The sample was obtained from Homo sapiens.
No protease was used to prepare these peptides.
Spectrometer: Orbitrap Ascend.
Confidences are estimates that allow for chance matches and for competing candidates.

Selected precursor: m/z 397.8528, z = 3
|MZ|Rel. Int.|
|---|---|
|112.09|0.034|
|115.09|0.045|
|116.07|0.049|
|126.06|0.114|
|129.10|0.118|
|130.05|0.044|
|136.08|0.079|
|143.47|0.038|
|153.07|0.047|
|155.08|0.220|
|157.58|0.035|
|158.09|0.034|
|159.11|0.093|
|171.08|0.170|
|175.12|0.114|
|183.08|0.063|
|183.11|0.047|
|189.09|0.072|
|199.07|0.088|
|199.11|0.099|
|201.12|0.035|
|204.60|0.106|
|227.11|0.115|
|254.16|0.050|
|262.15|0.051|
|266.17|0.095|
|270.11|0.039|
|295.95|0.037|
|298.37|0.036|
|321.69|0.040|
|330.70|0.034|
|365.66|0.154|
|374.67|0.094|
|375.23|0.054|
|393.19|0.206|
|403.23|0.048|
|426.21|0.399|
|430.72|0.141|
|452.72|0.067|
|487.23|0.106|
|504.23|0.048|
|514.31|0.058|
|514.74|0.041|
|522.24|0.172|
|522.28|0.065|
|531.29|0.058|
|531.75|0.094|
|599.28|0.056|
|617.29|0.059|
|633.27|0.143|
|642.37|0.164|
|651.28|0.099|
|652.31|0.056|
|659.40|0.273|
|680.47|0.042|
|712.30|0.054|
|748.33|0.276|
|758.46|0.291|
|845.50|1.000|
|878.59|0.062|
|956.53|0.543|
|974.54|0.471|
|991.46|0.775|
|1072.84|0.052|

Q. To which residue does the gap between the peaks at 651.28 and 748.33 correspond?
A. Between the peaks lies a gap of 97.05, matching proline (P), for which the residue mass is 97.05.

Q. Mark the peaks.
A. 112.09 [imm. R-NH3], 183.08 [b2-H2O], 270.11 [b3-H2O], 365.66 [y6-H2O^2], 374.67 [y6^2], 393.19 [y3], 426.21 [b4-H2O], 452.72 [y7^2], 487.23 [y8-H2O^2], 504.23 [y4-H2O], 522.24 [y4], 531.75 [y9^2], 599.28 [internal PEESR], 633.27 [y5-H2O], 651.28 [y5], 652.31 [b6-H2O], 748.33 [y6], 991.46 [y8]

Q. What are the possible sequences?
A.
  EASRPEESRM, secure